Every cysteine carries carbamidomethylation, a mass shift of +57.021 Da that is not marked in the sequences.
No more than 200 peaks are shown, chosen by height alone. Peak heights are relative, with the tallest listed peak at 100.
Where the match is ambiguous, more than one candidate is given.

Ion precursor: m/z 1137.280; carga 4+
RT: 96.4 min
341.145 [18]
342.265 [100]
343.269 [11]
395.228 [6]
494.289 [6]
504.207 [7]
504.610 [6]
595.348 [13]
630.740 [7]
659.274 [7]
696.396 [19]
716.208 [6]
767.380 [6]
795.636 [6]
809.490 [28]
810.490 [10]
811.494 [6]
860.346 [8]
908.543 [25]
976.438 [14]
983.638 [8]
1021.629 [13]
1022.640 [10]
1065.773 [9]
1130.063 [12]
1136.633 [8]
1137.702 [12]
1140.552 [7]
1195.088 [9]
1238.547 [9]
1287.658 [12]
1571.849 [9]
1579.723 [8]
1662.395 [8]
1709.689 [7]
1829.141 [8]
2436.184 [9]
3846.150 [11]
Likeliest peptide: NGETQEFAVDFPNEYMTSVEGTYDHISEGNYLVLTSLTFK [90%]
Modifications: none
Theoretical neutral mass: 4545.0846 Da
Matched intensity: 41%
Bond coverage: 10 of 39
Order not fixed by the main ion series: N1-E6, F7-V9, D10-F11, P12-I26, S27-Y31, S36-L37, T38-K40
Peak annotations: 809.490 (y7), 908.543 (y8), 696.396 (y6), 341.145 (internal PNE), 976.438 (b9), 595.348 (y5), 1021.629 (y9), 1022.640 (y9 isotope), 810.490 (y7 isotope), 1571.849 (y14), 1238.547 (b11), 860.346 (b8-17), 659.274 (b6), 395.228 (y3), 811.494 (y7 2nd isotope)

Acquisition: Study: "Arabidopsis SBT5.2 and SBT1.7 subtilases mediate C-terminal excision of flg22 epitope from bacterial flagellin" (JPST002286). Sample conditions: organism: Arabidopsis thaliana; strain: Columbia; material: submerged culture medium; genotype: wild type; medium: B5 liquid medium with 1% sucrose; extract: Lys-C/trypsin digest. Protein digestion was performed with trypsin. Acquired on Q Exactive with HCD.